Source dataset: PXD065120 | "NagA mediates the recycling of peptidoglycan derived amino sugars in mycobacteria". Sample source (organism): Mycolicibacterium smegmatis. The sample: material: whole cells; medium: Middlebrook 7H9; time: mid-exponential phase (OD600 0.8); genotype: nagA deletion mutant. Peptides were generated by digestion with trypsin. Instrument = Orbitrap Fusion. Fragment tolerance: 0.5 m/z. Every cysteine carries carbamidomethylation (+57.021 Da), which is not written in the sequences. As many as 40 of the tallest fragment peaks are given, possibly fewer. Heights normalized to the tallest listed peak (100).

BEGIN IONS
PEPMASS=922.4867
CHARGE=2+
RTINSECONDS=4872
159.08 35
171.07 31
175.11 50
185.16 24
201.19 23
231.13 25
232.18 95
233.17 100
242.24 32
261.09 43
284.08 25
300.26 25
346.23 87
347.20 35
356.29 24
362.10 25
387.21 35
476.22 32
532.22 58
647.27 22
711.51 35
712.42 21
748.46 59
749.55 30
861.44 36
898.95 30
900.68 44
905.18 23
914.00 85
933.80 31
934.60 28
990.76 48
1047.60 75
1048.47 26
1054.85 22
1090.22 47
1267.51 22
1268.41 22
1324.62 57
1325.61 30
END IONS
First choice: RQQLWLITLTDEDGR - 0.90
Modifications: none
Calculated mass: 1842.9588 Da
Error: +0.0 ppm
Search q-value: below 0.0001
What each peak is: 175.11 [y1], 232.18 [y2], 476.22 [y4], 159.08 [imm. W]